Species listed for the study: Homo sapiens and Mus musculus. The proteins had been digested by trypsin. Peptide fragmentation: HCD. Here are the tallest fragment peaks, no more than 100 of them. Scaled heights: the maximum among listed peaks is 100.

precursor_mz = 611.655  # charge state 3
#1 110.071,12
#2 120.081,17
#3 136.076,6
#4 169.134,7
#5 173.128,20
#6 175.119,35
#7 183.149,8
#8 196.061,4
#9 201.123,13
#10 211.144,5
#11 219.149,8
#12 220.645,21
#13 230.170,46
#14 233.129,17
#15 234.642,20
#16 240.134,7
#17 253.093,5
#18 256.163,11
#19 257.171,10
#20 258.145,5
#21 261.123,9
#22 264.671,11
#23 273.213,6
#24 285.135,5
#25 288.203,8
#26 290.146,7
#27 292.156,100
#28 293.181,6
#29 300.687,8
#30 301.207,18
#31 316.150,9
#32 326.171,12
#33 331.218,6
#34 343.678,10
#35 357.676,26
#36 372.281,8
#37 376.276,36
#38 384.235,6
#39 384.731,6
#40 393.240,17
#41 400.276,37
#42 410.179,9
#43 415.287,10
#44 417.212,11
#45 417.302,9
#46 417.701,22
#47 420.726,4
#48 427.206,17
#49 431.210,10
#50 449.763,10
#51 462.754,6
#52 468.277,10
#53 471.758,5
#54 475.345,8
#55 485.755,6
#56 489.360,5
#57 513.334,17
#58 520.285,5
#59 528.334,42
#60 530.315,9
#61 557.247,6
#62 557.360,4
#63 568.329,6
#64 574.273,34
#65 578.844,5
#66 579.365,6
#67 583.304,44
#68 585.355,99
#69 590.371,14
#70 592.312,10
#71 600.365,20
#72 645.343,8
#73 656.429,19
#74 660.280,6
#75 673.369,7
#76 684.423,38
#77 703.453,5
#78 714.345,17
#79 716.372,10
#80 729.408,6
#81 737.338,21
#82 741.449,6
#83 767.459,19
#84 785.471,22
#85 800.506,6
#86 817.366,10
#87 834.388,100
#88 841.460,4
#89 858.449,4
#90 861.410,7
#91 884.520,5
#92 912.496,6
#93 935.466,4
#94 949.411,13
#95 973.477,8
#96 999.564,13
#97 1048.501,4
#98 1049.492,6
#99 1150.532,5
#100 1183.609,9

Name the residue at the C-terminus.
It is arginine (R).

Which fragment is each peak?
175.119 [y1], 290.146 [y2], 427.206 [y3], 574.273 [y4], 737.338 [y5], 834.388 [y6], 417.701 [y6 2+], 949.411 [y7], 301.207 [b1], 400.276 [b2], 528.334 [b3], 585.355 [b4], 684.423 [b5], 785.471 [b6], 999.564 [b8], 410.179 [y3-NH3], 557.247 [y4-NH3], 817.366 [y6-NH3], 568.329 [b4-NH3], 767.459 [b6-H2O], 273.213 [a1], 372.281 [a2], 557.360 [a4], 656.429 [a5], 173.128 [internal-VT-CO], 201.123 [internal-VT], 233.129 [internal-PY-CO], 240.134 [internal-GVT-H2O], 253.093 [internal-HD], 258.145 [internal-GVT], 261.123 [internal-PY], 285.135 [internal-FH], 316.150 [internal-TVD], 660.280 [internal-PYFHD], 110.071 [immonium H], 120.081 [immonium F], 136.076 [immonium Y], 230.170 [intact tag]

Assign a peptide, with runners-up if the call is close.
[TMT6plex]-AVQGVTVDPYFHDR (0.99)